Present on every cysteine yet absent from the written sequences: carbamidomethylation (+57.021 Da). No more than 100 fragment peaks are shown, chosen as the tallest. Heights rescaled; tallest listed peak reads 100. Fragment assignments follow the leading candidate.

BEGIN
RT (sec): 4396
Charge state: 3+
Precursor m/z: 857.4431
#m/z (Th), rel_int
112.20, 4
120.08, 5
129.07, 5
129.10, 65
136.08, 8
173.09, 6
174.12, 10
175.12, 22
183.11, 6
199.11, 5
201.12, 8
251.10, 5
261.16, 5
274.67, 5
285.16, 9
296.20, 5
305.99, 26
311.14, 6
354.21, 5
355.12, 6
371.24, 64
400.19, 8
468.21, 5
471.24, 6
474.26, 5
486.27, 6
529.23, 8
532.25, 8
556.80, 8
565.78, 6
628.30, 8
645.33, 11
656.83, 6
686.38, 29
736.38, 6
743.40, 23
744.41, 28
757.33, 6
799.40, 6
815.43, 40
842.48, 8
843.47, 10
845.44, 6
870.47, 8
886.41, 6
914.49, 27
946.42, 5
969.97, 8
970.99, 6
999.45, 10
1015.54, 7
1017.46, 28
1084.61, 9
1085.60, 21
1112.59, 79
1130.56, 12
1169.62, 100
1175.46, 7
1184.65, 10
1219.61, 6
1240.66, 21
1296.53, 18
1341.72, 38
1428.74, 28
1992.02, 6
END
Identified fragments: {"int. AG": 129.07, "int. TA": 173.09, "y1": 175.12, "int. VT-H2O": 183.11, "int. PT": 199.11, "int. VT": 201.12, "y3-NH3": 354.21, "b3-H2O": 355.12, "y3": 371.24, "b4-H2O": 468.21, "y4": 486.27, "y10²⁺": 556.80, "b10²⁺": 565.78, "b12-H2O²⁺": 656.83, "y6": 686.38, "b7": 799.40, "y7": 815.43, "y8": 914.49, "b9-H2O": 999.45, "y9": 1015.54, "b9": 1017.46, "y10": 1112.59, "b10": 1130.56, "y11": 1169.62, "y12": 1240.66}
Sequence: EQDLKGQSMIVTAGPTVESIDPVR
Estimated confidence: 0.99
Modifications: none
Calculated monoisotopic mass: 2569.3058 Da
Error: +0.7 ppm
Matched intensity: 52%
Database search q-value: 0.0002
Taxon: Clostridioides difficile
Observed mass: 2569.307 Da

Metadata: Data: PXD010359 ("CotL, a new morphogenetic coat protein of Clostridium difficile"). This one is from Clostridioides difficile 630. Cleavage enzyme: trypsin. Instrument used: Q Exactive HF. Fragmentation used: HCD.